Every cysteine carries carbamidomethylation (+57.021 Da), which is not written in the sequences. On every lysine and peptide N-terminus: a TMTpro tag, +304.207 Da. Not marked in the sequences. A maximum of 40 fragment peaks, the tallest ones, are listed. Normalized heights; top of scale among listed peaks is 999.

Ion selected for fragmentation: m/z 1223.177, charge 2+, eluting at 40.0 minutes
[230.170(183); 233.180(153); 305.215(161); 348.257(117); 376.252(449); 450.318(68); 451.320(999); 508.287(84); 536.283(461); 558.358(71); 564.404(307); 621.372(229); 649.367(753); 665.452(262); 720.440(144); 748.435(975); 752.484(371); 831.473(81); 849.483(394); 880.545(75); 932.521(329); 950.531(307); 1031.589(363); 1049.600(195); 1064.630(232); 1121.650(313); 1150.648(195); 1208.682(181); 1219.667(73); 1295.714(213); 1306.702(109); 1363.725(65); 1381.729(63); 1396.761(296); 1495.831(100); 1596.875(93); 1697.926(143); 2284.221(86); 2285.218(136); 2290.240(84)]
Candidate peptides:
* ACLVTTVTSSGPSQSTIK: 0.99
PTMs: only the fixed ones
Molecular formula: C92[13C]14H183N23[15N]4O35S
Theoretical neutral mass: 2444.3442 Da
Backbone bonds with an ion: 16 of 17
Protein: WD repeat-containing protein 11 (WDR11, Q9BZH6)
Protein positions: 1034-1051
Measured neutral mass: 2444.339 Da
Ion assignments:
ion	m/z
y1	451.32
y2	564.40
y3	665.45
y4	752.48
y5	880.55
y7	1064.63
y8	1121.65
y9	1208.68
y10	1295.71
y11	1396.76
y12	1495.83
y13	1596.88
y14	1697.93
b1	376.25
b2	536.28
b3	649.37
b4	748.44
b5	849.48
b6	950.53
b7	1049.60
b8	1150.65
b11	1381.73
b5-H2O	831.47
b6-H2O	932.52
b7-H2O	1031.59
b9-H2O	1219.67
b10-H2O	1306.70
b11-H2O	1363.73
a1	348.26
a2	508.29
a3	621.37
a4	720.44
whole tag	305.22

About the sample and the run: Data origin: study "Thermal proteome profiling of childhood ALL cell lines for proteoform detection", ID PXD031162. Sample organism: Homo sapiens. Sample conditions: material: cells; health: childhood B cell precursor acute lymphoblastic leukemia; extract: soluble protein after heat treatment; fraction: 56. Protease used: trypsin. Fragmentation by HCD; spectra measured on Q Exactive HF.